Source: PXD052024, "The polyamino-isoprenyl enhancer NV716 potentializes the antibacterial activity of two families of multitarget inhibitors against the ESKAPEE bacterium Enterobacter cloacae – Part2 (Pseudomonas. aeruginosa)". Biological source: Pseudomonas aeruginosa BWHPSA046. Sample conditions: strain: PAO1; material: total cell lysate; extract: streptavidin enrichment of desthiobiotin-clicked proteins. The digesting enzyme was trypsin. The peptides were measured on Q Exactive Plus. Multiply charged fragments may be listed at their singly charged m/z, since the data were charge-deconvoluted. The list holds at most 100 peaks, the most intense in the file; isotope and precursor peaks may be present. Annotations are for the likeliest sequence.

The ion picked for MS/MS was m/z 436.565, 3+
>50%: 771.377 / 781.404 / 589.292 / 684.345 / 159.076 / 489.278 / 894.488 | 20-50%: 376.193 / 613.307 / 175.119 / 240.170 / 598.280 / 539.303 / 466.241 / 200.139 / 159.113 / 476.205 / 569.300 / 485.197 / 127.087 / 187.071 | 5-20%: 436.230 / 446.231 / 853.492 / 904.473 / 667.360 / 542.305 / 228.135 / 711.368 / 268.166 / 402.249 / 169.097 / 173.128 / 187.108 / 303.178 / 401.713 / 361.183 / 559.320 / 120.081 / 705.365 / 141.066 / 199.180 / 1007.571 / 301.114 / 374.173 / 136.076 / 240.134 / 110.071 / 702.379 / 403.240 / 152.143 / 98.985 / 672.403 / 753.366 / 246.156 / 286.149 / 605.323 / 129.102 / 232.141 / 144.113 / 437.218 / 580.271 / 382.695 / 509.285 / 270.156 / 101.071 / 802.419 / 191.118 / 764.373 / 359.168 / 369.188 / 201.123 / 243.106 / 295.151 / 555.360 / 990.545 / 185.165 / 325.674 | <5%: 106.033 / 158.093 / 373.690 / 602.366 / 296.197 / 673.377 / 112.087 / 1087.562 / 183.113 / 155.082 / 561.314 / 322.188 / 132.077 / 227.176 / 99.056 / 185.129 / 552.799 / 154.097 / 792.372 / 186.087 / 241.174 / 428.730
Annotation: y1+ (175.119); y2+ (303.178); y3+ (402.249); y4+ (539.303); y4++ (270.156); y5+ (667.360); y6+ (781.404); y7+ (894.488); y8+ (1007.571); y9++ (561.314); b2+ (187.071); b3+ (301.114); y1-NH3+ (158.093); y2-NH3+ (286.149); y5-NH3++ (325.674); y6-NH3+ (764.373); y6-NH3++ (382.695); y8-NH3+ (990.545); y9-NH3++ (552.799); a2+ (159.076); Q immonium (101.071); H immonium (110.071); R-NH3 immonium (112.087)
ID: DANLINQHVQR
Assignment confidence: firm, 99%
Mods: none; Elemental formula: C54H90N20O18; Intensity explained: 27%; Backbone bonds with an ion: 9 of 10; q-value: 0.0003; From protein: Large ribosomal subunit protein uL15 (rplO, Q9HWF4); Measured neutral mass: 1306.673 Da